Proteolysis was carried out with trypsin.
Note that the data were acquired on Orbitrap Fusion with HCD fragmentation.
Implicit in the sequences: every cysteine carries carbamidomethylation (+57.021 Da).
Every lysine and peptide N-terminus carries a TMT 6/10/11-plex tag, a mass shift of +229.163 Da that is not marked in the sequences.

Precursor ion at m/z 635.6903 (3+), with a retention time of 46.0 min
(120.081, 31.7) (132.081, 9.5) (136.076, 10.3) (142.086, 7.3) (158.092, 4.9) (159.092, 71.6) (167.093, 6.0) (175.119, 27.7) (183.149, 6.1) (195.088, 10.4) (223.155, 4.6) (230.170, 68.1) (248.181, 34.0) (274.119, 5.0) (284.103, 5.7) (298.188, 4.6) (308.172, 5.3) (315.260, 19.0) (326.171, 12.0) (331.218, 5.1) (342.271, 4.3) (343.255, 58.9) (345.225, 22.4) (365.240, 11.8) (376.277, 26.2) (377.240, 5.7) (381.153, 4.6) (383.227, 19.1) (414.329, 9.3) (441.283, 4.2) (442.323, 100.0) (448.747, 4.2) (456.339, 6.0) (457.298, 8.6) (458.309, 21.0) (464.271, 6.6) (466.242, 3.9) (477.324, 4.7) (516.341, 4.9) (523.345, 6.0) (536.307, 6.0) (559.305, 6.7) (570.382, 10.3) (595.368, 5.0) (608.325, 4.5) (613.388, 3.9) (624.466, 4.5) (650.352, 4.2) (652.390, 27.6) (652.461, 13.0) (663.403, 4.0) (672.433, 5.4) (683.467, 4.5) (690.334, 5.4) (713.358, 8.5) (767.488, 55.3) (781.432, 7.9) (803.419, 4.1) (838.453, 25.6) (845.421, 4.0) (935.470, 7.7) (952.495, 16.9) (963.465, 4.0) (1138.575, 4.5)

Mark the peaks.
  175.119 y1
  345.225 y3
  458.309 y4
  595.368 y5
  298.188 y5^2+
  652.390 y6
  781.432 y7
  838.453 y8
  952.495 y9
  1138.575 y10
  343.255 b1
  442.323 b2
  652.461 b4
  767.488 b5
  158.092 y1-17
  441.283 y4-17
  935.470 y9-17
  315.260 a1
  414.329 a2
  624.466 a4
  167.093 int GH-28
  195.088 int GH
  308.172 int GHI
  326.171 int PLD
  381.153 int GEGH
  159.092 immonium W
  230.170 cleaved tag

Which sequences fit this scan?
IVPLDWNGEGHIGLR
Chance of being right: 99%
Competing matches: none found

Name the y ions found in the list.
y1, y3, y4, y5, y6, y7, y8, y9 and y10.

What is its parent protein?
Contactin associated protein 2 (Cntnap2, A0A8I6GH02), residues 161 to 175.

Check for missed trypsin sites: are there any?
Zero.